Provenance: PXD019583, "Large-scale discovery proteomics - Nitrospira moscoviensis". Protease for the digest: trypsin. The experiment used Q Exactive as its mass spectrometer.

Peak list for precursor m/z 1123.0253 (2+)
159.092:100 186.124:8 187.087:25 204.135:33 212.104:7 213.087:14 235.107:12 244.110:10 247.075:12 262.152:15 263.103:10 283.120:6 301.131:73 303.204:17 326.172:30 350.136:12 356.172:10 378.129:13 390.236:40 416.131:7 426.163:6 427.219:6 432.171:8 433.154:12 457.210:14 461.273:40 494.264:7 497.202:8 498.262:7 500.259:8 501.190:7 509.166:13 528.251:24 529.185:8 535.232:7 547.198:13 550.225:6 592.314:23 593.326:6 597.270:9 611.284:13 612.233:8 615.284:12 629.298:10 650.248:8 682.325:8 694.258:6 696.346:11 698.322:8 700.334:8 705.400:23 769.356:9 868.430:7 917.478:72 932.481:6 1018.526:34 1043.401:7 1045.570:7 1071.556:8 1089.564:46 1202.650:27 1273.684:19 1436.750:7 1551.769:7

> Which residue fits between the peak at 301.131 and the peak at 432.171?
Between the peaks lies a gap of 131.040, matching methionine (M), for which the residue mass is 131.040.

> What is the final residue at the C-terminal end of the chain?
Lysine, i.e. K.

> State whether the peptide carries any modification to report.
No, there is none to report.

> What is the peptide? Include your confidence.
GGWMDFDYAIATPDLMASVGK
How sure: secure

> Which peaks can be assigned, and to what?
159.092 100 immonium W
186.124 8 y2-18
187.087 25 none
204.135 33 y2
212.104 7 none
213.087 14 int PD
235.107 12 int YA
244.110 10 int GW
247.075 12 int MD
262.152 15 none
263.103 10 int DF
283.120 6 b3-18
301.131 73 b3
303.204 17 y3
326.172 30 int PDL
350.136 12 int DYA
356.172 10 none
378.129 13 int DFD
390.236 40 y4
416.131 7 none
426.163 6 none
427.219 6 int TPDL
432.171 8 b4
433.154 12 int WMD
457.210 14 int PDLM
461.273 40 y5
494.264 7 none
497.202 8 int FDYA
498.262 7 none
500.259 8 none
501.190 7 none
509.166 13 none
528.251 24 int PDLMA
529.185 8 b5-18
535.232 7 none
547.198 13 b5
550.225 6 none
592.314 23 y6
593.326 6 none
597.270 9 none
611.284 13 none
612.233 8 none
615.284 12 int PDLMAS
629.298 10 none
650.248 8 none
682.325 8 none
694.258 6 none
696.346 11 none
698.322 8 none
700.334 8 none
705.400 23 y7
769.356 9 none
868.430 7 none
917.478 72 y9
932.481 6 none
1018.526 34 y10
1043.401 7 b9
1045.570 7 none
1071.556 8 y11-18
1089.564 46 y11
1202.650 27 y12
1273.684 19 y13
1436.750 7 y14
1551.769 7 y15

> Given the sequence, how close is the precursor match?
Theory gives m/z 1123.0188; the error is then +5.8 ppm.